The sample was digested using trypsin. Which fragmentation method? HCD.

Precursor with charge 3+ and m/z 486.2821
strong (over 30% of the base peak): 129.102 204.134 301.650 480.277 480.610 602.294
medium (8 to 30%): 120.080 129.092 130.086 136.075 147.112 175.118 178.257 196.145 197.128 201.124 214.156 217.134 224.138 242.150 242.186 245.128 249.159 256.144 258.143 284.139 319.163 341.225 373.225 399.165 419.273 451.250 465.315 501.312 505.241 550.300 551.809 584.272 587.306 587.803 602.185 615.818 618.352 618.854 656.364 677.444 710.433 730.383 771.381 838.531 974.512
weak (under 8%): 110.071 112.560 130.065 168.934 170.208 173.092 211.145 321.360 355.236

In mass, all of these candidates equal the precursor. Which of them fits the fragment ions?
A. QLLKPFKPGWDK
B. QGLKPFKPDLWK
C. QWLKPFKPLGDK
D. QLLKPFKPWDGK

D, QLLKPFKPWDGK. In terms of matched b and y ions, the counts are 9 for A, 1 for B, 2 for C and 11 for D.

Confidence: near certain, 99%
Explained peaks:
- 120.080: imm. F
- 129.102: y_1-H2O
- 130.086: y_1-NH3
- 147.112: y_1
- 204.134: y_2
- 214.156: a_2
- 217.134: int(PF-CO)
- 224.138: b_2-H2O
- 242.150: b_2
- 242.186: int(LK)
- 245.128: int(PF)
- 256.144: int(PW-CO)
- 284.139: int(PW)
- 301.650: y_5 2+
- 319.163: y_3
- 355.236: b_3
- 373.225: int(KPF)
- 399.165: int(PWD)
- 419.273: b_7-H2O 2+
- 465.315: b_4-H2O
- 480.277: p-H2O 3+
- 480.610: p-NH3 3+
- 505.241: y_4
- 551.809: y_9 2+
- 602.294: y_5
- 618.352: b_10-H2O 2+
- 618.854: b_10-H2O 2+ 13C
- 730.383: y_6
- 771.381: int(PFKPWD)
- 974.512: y_8